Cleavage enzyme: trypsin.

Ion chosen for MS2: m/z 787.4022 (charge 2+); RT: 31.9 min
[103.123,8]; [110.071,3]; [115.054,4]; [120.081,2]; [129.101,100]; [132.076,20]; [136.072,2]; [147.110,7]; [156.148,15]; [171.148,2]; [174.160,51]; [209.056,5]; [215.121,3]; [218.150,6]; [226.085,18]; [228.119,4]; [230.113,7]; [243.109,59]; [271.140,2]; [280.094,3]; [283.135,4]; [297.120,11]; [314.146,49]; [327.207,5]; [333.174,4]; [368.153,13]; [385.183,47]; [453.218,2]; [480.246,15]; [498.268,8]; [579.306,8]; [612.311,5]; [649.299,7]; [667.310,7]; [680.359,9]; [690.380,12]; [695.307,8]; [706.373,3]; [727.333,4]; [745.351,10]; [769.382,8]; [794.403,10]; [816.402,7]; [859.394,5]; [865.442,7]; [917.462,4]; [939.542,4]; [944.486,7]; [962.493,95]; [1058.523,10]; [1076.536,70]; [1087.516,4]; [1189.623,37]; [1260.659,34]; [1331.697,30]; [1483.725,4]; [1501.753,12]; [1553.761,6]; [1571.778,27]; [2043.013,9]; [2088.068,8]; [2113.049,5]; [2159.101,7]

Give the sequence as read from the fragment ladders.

For precursor m/z 787.4022 and charge 2+: neutral mass 1572.790 Da.

y ions read from the C-terminal end; the starting point is water plus a proton (19.018):
y2 218.150: +199.132 = tentatively A + K, order unknown
y3 333.174: +115.024 = D
y4 480.246: +147.072 = F
y6 680.359: +200.113 = tentatively L/I + S, or T + V, order unknown
y7 794.403: +114.044 = N
y8 865.442: +71.039 = A
y9 962.493: +97.051 = P
y10 1076.536: +114.043 = N
y11 1189.623: +113.087 = L/I
y12 1260.659: +71.036 = A
y13 1331.697: +71.038 = A
Going from the last y ion to the whole peptide (MH+): 242.10 = tentatively N + Q, order unknown

b ladder as read from the N-terminus, with a proton (1.007) as the base:
b2 243.109: +242.102 = tentatively N + Q, order unknown
b3 314.146: +71.037 = A
b4 385.183: +71.037 = A
b5 498.268: +113.085 = L/I
b6 612.311: +114.043 = N

Result: <gap 242.102>AALNPAN<gap 200.113>FD<gap 199.132>, incomplete where a mass is shown. Any L could be I.

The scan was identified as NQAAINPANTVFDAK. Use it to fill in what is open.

NQ accounts for the 242.102 gap (calc. 242.102).
TV accounts for the 200.113 gap (calc. 200.116).
AK accounts for the 199.132 gap (calc. 199.132).
The whole peptide comes to 1572.790 Da, against 1572.790 measured.

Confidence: 0.99
Annotation: 218.150: y2, 333.174: y3, 480.246: y4, 680.359: y6, 794.403: y7, 865.442: y8, 962.493: y9, 1076.536: y10, 1189.623: y11, 1260.659: y12, 1331.697: y13, 243.109: b2, 314.146: b3, 385.183: b4, 498.268: b5, 612.311: b6, 129.101: y1-H2O, 944.486: y9-H2O, 1058.523: y10-H2O, 226.085: b2-NH3, 297.120: b3-NH3, 368.153: b4-NH3, 271.140: QAA internal, 120.081: imm(F)